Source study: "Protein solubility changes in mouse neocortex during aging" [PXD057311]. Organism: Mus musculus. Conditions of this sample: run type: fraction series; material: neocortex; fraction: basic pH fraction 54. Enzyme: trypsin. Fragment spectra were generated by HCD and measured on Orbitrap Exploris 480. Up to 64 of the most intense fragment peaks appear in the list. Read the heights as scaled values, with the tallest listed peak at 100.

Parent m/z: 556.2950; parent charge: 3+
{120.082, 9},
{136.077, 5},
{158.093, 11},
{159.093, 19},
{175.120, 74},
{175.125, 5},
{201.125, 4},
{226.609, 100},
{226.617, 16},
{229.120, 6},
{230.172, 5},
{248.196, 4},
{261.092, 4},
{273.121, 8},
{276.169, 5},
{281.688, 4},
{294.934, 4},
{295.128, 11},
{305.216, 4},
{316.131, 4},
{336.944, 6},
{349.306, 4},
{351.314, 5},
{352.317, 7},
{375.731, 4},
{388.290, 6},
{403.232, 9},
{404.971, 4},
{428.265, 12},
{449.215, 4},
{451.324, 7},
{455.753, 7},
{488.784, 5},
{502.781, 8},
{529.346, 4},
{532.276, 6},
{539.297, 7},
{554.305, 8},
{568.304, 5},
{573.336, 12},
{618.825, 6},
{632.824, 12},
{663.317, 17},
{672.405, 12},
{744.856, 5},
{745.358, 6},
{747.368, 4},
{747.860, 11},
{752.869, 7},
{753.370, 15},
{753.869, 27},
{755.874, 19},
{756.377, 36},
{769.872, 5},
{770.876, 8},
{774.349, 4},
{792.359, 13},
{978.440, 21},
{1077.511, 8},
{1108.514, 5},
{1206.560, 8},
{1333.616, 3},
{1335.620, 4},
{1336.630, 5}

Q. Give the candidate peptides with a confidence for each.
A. [TMTpro]-REVWEMELDR (confidence 99%)

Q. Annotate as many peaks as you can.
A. 158.09 is y_1-NH3, 159.09 is imm(W), 175.12 is y_1, 273.12 is y_2-NH3, 305.22 is whole tag, 403.23 is y_3, 502.78 is b_5^2, 532.28 is y_4, 568.30 is b_6^2, 573.34 is b_2-NH3, 632.82 is b_7^2, 663.32 is y_5, 672.41 is b_3-NH3, 774.35 is y_6-H2O, 792.36 is y_6, 978.44 is y_7, 1077.51 is y_8, 1206.56 is y_9

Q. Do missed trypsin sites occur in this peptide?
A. 1, C-terminal to R1.

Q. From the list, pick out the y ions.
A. y1, y3, y4, y5, y6, y7, y8 and y9.